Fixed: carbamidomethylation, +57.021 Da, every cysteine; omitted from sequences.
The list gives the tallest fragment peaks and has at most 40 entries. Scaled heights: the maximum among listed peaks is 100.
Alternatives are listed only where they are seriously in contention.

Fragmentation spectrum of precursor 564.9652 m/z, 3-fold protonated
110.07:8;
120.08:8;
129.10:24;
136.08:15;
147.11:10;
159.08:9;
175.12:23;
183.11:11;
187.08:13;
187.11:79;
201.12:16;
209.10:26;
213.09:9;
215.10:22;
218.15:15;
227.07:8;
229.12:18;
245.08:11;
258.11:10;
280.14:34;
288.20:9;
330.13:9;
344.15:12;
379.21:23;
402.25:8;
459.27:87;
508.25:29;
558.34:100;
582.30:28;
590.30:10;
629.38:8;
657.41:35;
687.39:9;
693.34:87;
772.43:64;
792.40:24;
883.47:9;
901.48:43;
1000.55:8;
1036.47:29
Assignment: AHAVEGQVEDVVGNLR
Match confidence: firm, 99%
Could also be: none found
Modified residues: none; Share of listed intensity explained: 81%; Cleavages seen: 13 of 15; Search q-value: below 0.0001; Species: Homo sapiens; Observed mass: 1691.874 Da
Explained peaks:
110.07:8 "imm H";
120.08:8 "none";
129.10:24 "none";
136.08:15 "none";
147.11:10 "none";
159.08:9 "none";
175.12:23 "y1";
183.11:11 "none";
187.08:13 "none";
187.11:79 "internal DV-CO";
201.12:16 "internal VE-CO";
209.10:26 "b2";
213.09:9 "none";
215.10:22 "internal DV";
218.15:15 "none";
227.07:8 "internal ED-H2O";
229.12:18 "internal VE";
245.08:11 "internal ED";
258.11:10 "none";
280.14:34 "b3";
288.20:9 "y2";
330.13:9 "none";
344.15:12 "internal VED";
379.21:23 "b4";
402.25:8 "y3";
459.27:87 "y4";
508.25:29 "b5";
558.34:100 "y5";
582.30:28 "none";
590.30:10 "none";
629.38:8 "none";
657.41:35 "y6";
687.39:9 "none";
693.34:87 "b7";
772.43:64 "y7";
792.40:24 "b8";
883.47:9 "y8-H2O";
901.48:43 "y8";
1000.55:8 "y9";
1036.47:29 "b10"

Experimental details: Sample source (organism): Homo sapiens. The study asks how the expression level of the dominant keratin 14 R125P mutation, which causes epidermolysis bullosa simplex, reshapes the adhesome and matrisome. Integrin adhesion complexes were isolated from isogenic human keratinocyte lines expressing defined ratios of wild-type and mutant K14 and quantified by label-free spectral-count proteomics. Conditions of this sample: material: integrin adhesion complexes from keratinocytes; time: 72 h culture; extract: DTBP-crosslinked integrin adhesion complex isolation, in-gel trypsin digestion. Protease used: trypsin. Analysis was carried out on Q Exactive HF.